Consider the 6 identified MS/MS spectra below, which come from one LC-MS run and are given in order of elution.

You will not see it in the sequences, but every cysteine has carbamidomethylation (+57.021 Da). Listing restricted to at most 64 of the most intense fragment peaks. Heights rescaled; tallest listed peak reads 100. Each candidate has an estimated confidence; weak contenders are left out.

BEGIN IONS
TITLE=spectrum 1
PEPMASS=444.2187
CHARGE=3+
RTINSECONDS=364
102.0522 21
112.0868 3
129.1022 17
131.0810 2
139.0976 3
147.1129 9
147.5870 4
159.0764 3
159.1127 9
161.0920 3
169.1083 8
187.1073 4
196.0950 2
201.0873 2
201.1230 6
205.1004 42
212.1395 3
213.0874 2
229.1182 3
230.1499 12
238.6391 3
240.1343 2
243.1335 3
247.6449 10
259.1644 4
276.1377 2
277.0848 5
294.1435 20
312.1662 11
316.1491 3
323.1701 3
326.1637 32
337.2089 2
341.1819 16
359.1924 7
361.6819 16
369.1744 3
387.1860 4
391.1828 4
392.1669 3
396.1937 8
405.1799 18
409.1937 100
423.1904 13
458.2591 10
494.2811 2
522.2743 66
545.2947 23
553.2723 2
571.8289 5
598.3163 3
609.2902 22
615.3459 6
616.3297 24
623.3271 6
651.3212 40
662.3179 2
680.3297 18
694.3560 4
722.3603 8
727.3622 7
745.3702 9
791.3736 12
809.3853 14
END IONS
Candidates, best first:
1. RHDLEASVEM(+15.99)K (prob. 99%)
Modifications: oxidation on M10
Theoretical neutral mass: 1329.6347 Da
Error: -0.3 ppm
Matched intensity: 81%
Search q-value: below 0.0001
Protein: Clustered mitochondria protein homolog (CLU1, A0A8S8ZTN5)
Location: 454-464
Order not fixed by the main ion series: R1-H2, E9-M10
Assignments: y1 at 147.1129 | y3 at 423.1904 | y5 at 609.2902 | y6 at 680.3297 | b2++ at 147.5870 | b3 at 409.1937 | b3++ at 205.1004 | b4 at 522.2743 | b5 at 651.3212 | b5++ at 326.1637 | b6 at 722.3603 | b6++ at 361.6819 | b7 at 809.3853 | y1-H2O at 129.1022 | y2-CH4SO at 230.1499 | y2-H2O at 276.1377 | y3-CH4SO at 359.1924 | y3-H2O at 405.1799 | y4-CH4SO at 458.2591 | y5-CH4SO at 545.2947 | y6-CH4SO at 616.3297 | y6-H2O at 662.3179 | y7-CH4SO at 745.3702 | b3-H2O at 391.1828 | b3-NH3 at 392.1669 | b3-H2O++ at 196.0950 | b7-H2O at 791.3736 | b7-H2O++ at 396.1937 | a4 at 494.2811 | a5 at 623.3271 | int. AS-CO at 131.0810 | int. AS at 159.0764 | int. SV-CO at 159.1127 | int. SV at 187.1073 | int. EA at 201.0873 | int. DL-CO at 201.1230 | int. DL at 229.1182 | int. LE at 243.1335 | int. EM(+15.99) at 277.0848 | int. SVE at 316.1491 | int. EASV at 387.1860 | R-NH3 immonium at 112.0868

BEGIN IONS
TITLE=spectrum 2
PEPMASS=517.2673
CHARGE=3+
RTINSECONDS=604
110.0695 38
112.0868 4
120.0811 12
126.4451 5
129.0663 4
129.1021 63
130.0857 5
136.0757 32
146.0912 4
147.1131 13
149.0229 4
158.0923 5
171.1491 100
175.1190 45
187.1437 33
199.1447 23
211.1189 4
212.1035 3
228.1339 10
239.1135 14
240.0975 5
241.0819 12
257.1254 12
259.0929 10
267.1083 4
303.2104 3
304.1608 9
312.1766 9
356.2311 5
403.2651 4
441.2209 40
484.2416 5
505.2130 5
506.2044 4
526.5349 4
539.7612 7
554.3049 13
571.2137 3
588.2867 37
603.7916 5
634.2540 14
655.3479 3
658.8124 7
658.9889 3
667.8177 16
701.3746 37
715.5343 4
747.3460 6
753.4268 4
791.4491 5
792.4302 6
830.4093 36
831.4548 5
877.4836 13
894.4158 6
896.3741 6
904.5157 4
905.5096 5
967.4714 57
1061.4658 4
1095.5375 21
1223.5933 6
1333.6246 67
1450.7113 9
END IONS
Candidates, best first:
1. VVQQQHELFHER (prob. 99%)
Modifications: none
Theoretical neutral mass: 1548.7797 Da
Error: +0.2 ppm
Matched intensity: 64%
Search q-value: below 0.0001
Protein: Zn(2)-C6 fungal-type domain-containing protein (SMACR_02246, A0A8S8ZFW3)
Location: 659-670
Order not fixed by the main ion series: none
Assignments: y1 at 175.1190 | y2 at 304.1608 | y3 at 441.2209 | y4 at 588.2867 | y5 at 701.3746 | y6 at 830.4093 | y7 at 967.4714 | y7++ at 484.2416 | y8 at 1095.5375 | y9 at 1223.5933 | y11 at 1450.7113 | b2 at 199.1447 | y1-NH3 at 158.0923 | y8-NH3++ at 539.7612 | y9-NH3++ at 603.7916 | y10-H2O at 1333.6246 | y10-NH3++ at 667.8177 | a2 at 171.1491 | int. VQ at 228.1339 | int. HE-CO at 239.1135 | int. QQ at 257.1254 | int. HE at 267.1083 | H immonium at 110.0695 | R-NH3 immonium at 112.0868 | F immonium at 120.0811

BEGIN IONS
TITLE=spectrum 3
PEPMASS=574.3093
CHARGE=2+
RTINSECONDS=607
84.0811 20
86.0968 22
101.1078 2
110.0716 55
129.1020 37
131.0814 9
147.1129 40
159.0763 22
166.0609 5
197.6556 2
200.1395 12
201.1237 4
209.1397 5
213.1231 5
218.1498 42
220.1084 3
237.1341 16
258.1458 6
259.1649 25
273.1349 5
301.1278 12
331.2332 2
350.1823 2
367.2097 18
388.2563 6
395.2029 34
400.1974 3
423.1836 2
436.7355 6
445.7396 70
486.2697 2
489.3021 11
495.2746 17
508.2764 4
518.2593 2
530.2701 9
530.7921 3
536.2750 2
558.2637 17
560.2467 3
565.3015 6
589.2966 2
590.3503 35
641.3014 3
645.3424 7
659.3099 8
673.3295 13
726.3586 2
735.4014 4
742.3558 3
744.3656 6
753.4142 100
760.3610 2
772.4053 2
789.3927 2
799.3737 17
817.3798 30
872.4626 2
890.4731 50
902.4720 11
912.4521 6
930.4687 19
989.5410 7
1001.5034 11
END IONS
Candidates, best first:
1. SAVHYTTGIAK (prob. 99%)
Modifications: none
Theoretical neutral mass: 1146.6033 Da
Error: +0.6 ppm
Matched intensity: 90%
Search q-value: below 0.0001
Protein: DUF676 domain-containing protein (SMACR_06554, A0A8S8ZSE8)
Location: 204-214
Order not fixed by the main ion series: none
Assignments: y1 at 147.1129 | y2 at 218.1498 | y3 at 331.2332 | y4 at 388.2563 | y5 at 489.3021 | y6 at 590.3503 | y7 at 753.4142 | y8 at 890.4731 | y8++ at 445.7396 | y9 at 989.5410 | y9++ at 495.2746 | y10++ at 530.7921 | b2 at 159.0763 | b3 at 258.1458 | b4 at 395.2029 | b5 at 558.2637 | b6 at 659.3099 | b7 at 760.3610 | b8 at 817.3798 | b9 at 930.4687 | b10 at 1001.5034 | y1-H2O at 129.1020 | y2-H2O at 200.1395 | y2-NH3 at 201.1237 | y7-H2O at 735.4014 | y8-H2O at 872.4626 | y8-H2O++ at 436.7355 | y9-H2O++ at 486.2697 | b6-H2O at 641.3014 | b7-H2O at 742.3558 | b8-H2O at 799.3737 | b9-H2O at 912.4521 | a2 at 131.0814 | a4 at 367.2097 | a5 at 530.2701 | a8 at 789.3927 | a9 at 902.4720 | prec-H2O++ at 565.3015 | int. VH-CO at 209.1397 | int. VH at 237.1341 | int. HY-CO at 273.1349 | int. HY at 301.1278 | int. VHY at 400.1974 | int. YTTG at 423.1836 | K-NH3 immonium at 84.0811 | L/I immonium at 86.0968 | K immonium at 101.1078 | H immonium at 110.0716

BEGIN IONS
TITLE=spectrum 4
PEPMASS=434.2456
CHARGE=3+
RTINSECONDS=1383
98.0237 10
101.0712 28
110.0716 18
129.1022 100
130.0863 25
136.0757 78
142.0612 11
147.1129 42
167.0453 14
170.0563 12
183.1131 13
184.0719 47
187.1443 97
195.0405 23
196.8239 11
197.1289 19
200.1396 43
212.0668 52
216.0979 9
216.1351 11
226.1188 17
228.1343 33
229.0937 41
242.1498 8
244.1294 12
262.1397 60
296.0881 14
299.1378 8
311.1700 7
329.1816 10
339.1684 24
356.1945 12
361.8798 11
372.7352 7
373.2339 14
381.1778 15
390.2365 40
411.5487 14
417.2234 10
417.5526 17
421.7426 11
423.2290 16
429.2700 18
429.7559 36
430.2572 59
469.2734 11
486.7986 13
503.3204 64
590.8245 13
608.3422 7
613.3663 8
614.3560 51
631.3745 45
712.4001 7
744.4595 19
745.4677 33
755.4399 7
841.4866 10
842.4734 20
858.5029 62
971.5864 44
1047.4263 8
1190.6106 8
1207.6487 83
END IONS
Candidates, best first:
1. NNTINLQLKDK (prob. 99%)
Modifications: none
Theoretical neutral mass: 1299.7147 Da
Error: +0.2 ppm
Matched intensity: 46%
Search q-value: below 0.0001
Protein: DUF1993 domain-containing protein (SMACR_03562, A0A8S9A592)
Location: 121-131
Order not fixed by the main ion series: none
Assignments: y1 at 147.1129 | y2 at 262.1397 | y3 at 390.2365 | y4 at 503.3204 | y5 at 631.3745 | y6 at 744.4595 | y6++ at 372.7352 | y7 at 858.5029 | y7++ at 429.7559 | y8 at 971.5864 | b2 at 229.0937 | y1-H2O at 129.1022 | y1-NH3 at 130.0863 | y2-H2O at 244.1294 | y5-H2O at 613.3663 | y5-NH3 at 614.3560 | y7-NH3 at 841.4866 | b2-NH3 at 212.0668 | int. NTI-H2O at 311.1700 | int. NTI at 329.1816 | int. NLQ at 356.1945 | int. INLQ at 469.2734 | Q immonium at 101.0712

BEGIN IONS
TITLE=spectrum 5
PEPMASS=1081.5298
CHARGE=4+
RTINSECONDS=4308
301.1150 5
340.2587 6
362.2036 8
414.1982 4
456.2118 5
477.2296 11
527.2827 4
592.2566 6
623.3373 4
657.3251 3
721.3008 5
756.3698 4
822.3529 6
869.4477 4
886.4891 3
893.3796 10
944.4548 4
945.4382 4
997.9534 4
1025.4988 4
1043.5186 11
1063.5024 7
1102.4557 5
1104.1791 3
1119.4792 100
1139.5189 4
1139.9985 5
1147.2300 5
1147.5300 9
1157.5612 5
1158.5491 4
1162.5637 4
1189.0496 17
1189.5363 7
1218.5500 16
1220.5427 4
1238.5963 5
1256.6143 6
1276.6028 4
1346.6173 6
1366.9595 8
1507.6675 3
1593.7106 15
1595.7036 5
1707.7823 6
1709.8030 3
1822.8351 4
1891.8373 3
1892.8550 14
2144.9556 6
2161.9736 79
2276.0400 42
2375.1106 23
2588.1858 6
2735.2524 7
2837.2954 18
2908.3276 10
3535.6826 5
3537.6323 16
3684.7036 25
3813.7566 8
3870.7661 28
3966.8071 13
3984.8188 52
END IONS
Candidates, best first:
1. LLINGEFVEASDKATFNVVNPATGEISCKVPEATEDDTNK (prob. 90%)
Modifications: only the fixed ones
Theoretical neutral mass: 4322.0900 Da
Error: +0.0 ppm
Matched intensity: 55%
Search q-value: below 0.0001
Protein: aldehyde dehydrogenase (NAD(+)) (SMACR_03900, A0A8S8ZNS5)
Location: 16-55
Order not fixed by the main ion series: N4-V8, E9-T15, N17-V18, P21-T23, G24-I26, S27-C28, P31-E32, T38-K40
Assignments: y3 at 362.2036 | y4 at 477.2296 | y5 at 592.2566 | y6 at 721.3008 | y7 at 822.3529 | y8 at 893.3796 | y10 at 1119.4792 | y11 at 1218.5500 | y12 at 1346.6173 | y14 at 1593.7106 | y17 at 1892.8550 | y20 at 2161.9736 | y21 at 2276.0400 | y22 at 2375.1106 | y24 at 2588.1858 | y25 at 2735.2524 | b3 at 340.2587 | b8 at 886.4891 | y10-NH3 at 1102.4557 | y20-NH3 at 2144.9556 | y37-NH3 at 3966.8071 | b6-NH3 at 623.3373 | int. NGE at 301.1150 | int. INGE at 414.1982 | int. PATGE at 456.2118

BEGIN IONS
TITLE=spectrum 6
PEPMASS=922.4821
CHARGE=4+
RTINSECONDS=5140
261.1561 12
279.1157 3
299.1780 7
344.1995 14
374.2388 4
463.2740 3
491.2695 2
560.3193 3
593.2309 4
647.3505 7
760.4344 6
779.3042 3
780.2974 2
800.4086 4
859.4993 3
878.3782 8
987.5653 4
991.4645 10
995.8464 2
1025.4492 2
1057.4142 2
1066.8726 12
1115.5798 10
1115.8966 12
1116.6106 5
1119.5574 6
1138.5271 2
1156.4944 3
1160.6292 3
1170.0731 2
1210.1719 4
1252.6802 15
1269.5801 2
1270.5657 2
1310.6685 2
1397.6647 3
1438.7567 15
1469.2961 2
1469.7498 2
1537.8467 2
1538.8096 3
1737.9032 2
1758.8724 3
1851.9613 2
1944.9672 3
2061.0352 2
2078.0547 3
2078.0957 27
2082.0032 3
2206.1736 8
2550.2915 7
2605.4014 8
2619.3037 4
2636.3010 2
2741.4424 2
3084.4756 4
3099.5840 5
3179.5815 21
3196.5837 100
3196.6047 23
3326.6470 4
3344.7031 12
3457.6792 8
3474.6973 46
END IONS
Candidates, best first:
1. LVMFPDENHWVLKPENSLVWHQQVLSWINK (prob. 99%)
Modifications: none
Theoretical neutral mass: 3685.8868 Da
Error: +3.4 ppm
Matched intensity: 48%
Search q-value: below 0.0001
Protein: Dipeptidyl-peptidase V (SMACR_04565, A0A8S9A5Q7)
Location: 697-726
Order not fixed by the main ion series: L1-V2, D6-N8, H9-W10, V11-L12, P14-E15, N16-L18, H21-Q22, N29-K30
Assignments: y2 at 261.1561 | y3 at 374.2388 | y4 at 560.3193 | y5 at 647.3505 | y6 at 760.4344 | y7 at 859.4993 | y8 at 987.5653 | y10 at 1252.6802 | y11 at 1438.7567 | y12 at 1537.8467 | y15 at 1851.9613 | y17 at 2078.0957 | y18 at 2206.1736 | y22 at 2741.4424 | y25 at 3099.5840 | y26 at 3196.6047 | y28 at 3474.6973 | b3 at 344.1995 | b4 at 491.2695 | b10 at 1269.5801 | y17-NH3 at 2061.0352 | y26-NH3 at 3179.5815 | y27-NH3 at 3326.6470 | y28-NH3 at 3457.6792 | a4 at 463.2740 | int. MF at 279.1157 | int. PDENH at 593.2309

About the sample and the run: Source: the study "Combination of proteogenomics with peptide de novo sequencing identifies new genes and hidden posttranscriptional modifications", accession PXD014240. Sample origin: Sordaria macrospora. Proteogenomics study refining the genome annotation of the model fungus Sordaria macrospora by combining database searches, six-frame translation and de novo peptide sequencing. Wild-type mycelium was grown in different media (BMM, CM, SWG) and for different times (2 to 7 days) to cover developmental and physiological states, including detection of A-to-I RNA editing events. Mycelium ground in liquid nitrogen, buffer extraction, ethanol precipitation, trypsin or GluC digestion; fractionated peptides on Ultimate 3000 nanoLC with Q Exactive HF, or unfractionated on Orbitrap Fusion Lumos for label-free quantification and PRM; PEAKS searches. Sample conditions: strain: R19027 (wild type); genotype: wild type; genome: PRJNA391581; material: mycelium; time: 7 days; medium: BMM liquid medium; method: trypsin digestion, pH 8. Digestion protease: trypsin.